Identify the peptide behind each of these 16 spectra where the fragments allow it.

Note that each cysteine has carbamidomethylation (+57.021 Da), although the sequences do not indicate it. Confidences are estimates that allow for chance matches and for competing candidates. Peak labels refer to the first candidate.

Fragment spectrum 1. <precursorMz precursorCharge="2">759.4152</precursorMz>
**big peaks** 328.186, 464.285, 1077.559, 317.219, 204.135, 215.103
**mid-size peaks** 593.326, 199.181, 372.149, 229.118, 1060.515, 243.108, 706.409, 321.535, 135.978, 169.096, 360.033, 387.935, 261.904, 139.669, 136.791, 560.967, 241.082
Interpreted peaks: nothing assigned
What it could be: not identified

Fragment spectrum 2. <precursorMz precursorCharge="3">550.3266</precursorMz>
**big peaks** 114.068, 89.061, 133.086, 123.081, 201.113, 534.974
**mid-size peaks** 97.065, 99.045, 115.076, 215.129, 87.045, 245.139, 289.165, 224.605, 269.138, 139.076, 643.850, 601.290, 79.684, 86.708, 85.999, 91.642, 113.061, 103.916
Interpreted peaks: nothing assigned
What it could be: none found

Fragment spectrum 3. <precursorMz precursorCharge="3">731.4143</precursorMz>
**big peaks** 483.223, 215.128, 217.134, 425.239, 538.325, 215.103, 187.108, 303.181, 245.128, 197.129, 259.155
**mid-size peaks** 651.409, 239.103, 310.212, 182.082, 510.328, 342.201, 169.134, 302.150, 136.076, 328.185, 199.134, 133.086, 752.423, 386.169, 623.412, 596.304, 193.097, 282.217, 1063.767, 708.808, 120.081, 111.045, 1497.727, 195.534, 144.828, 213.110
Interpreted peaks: nothing assigned
What it could be: none found

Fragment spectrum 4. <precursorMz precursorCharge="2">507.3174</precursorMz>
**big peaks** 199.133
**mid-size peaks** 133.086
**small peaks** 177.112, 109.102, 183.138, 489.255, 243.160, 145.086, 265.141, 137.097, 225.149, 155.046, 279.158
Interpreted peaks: nothing assigned
What it could be: no peptide assigned

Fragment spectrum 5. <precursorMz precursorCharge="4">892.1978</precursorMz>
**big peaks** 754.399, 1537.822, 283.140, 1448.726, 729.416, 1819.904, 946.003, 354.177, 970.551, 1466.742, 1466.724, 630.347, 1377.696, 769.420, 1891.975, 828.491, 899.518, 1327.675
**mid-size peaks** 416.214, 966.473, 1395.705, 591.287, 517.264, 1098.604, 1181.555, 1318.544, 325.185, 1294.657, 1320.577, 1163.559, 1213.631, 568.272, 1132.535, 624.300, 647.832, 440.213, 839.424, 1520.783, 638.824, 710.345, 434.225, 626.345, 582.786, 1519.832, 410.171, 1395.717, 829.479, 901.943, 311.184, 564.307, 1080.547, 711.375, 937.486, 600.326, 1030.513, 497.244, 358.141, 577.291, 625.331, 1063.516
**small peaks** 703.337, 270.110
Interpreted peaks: nothing assigned
What it could be: unidentified

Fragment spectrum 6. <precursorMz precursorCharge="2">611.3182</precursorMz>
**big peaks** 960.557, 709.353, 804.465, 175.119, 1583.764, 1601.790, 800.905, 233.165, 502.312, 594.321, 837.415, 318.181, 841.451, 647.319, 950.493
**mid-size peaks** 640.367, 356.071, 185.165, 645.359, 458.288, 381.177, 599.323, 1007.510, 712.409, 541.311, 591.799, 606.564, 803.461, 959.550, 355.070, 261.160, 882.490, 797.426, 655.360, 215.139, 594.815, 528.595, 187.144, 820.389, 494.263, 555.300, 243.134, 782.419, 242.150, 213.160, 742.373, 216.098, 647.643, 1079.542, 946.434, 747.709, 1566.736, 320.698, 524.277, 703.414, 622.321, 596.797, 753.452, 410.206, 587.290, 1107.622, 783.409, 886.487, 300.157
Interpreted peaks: nothing assigned
What it could be: no reliable match

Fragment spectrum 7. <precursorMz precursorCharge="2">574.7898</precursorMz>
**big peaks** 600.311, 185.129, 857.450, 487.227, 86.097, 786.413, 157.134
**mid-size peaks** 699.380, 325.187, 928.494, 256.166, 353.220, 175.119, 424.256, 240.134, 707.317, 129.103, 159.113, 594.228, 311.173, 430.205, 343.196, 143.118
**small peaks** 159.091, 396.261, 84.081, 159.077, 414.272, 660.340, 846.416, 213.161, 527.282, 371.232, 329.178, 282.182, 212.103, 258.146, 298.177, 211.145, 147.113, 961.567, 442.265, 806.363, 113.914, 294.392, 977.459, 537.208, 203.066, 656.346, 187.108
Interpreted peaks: nothing assigned
What it could be: not identified

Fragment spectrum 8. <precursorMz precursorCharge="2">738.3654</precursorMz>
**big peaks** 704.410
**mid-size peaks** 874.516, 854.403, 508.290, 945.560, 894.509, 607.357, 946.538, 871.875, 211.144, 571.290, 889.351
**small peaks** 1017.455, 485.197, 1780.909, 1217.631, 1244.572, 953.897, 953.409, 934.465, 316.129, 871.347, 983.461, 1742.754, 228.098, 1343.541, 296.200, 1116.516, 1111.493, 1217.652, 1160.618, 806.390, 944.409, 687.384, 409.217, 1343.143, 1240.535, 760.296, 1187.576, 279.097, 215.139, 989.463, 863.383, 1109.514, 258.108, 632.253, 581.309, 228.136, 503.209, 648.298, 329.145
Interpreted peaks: nothing assigned
What it could be: no confident match

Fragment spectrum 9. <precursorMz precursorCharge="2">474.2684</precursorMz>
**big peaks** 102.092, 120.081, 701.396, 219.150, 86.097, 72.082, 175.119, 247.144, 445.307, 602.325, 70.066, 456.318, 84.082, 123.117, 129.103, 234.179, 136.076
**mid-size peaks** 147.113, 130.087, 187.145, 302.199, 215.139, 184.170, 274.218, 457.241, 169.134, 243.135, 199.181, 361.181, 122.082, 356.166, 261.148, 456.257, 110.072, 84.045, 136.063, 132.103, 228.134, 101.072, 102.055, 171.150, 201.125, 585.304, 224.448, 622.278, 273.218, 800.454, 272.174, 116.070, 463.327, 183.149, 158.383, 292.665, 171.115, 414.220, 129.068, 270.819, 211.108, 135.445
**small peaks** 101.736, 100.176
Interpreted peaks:
ion	m/z
y1 +R	175.119
y3 +GE	361.181
y5 +QL	602.325
y6 +V	701.396
y7 +V	800.454
b2 +FV	247.144
y5-NH3	585.304
y5-H2O++	292.665
b4-H2O	456.257
b4-NH3	457.241
a2	219.150
int LG	171.115
int VQ	228.134
V immonium	72.082
E-H2O immonium	84.045
L/I immonium	86.097
Q immonium	101.072
E immonium	102.055
F immonium	120.081
What it could be:
  FVVQLGER 0.75

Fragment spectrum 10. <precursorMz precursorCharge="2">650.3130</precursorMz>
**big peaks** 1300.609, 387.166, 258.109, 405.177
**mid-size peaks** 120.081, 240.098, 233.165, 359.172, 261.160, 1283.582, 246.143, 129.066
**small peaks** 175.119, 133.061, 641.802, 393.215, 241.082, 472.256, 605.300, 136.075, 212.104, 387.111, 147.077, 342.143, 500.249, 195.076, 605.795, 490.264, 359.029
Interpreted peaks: nothing assigned
What it could be: unidentified

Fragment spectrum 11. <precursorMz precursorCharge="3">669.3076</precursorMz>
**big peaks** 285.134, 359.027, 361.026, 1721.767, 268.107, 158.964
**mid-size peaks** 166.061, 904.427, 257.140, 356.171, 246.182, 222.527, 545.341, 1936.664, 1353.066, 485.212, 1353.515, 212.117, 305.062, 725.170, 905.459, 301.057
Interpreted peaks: nothing assigned
What it could be: no confident match

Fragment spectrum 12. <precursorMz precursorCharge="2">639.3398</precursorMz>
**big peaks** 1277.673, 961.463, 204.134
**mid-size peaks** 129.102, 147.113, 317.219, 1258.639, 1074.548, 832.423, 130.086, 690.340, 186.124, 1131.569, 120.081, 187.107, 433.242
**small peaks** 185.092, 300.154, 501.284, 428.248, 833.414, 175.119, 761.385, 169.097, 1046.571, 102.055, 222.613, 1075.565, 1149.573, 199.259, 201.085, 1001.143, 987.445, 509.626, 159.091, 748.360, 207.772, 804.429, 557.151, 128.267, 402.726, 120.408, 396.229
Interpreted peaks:
ion	m/z
y1 +K	147.113
y2 +G	204.134
y11	1149.573
b7	832.423
b10 +GGQ	1074.548
b11 +G	1131.569
y1-H2O	129.102
y1-NH3	130.086
y2-H2O	186.124
y2-NH3	187.107
precursor	1277.673
W immonium	159.091
What it could be:
  KWM[Oxidation]GVTIGGQGK 0.25

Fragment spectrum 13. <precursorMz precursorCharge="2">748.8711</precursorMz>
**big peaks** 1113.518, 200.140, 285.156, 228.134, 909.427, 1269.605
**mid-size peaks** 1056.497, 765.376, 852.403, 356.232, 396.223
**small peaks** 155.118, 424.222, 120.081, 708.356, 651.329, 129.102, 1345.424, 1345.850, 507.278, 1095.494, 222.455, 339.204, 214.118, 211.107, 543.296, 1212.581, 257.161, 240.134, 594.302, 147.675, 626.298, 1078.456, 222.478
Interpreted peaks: nothing assigned
What it could be: unassigned

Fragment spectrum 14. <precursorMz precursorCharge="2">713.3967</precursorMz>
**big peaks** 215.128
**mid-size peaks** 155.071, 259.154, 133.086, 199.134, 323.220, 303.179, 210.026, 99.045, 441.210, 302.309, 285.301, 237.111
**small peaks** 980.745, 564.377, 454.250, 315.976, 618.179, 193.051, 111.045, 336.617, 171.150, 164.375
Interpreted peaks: nothing assigned
What it could be: unidentified

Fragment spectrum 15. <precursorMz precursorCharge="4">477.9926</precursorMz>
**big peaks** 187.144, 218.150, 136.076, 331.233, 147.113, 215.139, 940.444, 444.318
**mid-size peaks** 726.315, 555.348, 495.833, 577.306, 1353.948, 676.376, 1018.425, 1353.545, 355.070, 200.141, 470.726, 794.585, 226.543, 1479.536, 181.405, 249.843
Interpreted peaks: nothing assigned
What it could be: no confident match

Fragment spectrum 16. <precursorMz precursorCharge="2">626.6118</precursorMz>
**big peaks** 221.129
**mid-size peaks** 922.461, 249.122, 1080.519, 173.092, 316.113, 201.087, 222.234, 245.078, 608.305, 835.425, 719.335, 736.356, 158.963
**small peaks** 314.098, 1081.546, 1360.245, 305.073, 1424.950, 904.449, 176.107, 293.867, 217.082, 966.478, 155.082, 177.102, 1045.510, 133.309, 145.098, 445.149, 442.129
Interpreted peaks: nothing assigned
What it could be: unknown

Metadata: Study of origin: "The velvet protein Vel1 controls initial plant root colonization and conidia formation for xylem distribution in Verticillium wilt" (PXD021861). Organism: Verticillium dahliae JR2. Digestion of the proteins employed trypsin. Spectra from Q Exactive HF. Where isotope peaks gave a fragment's charge, it was converted to its singly charged m/z.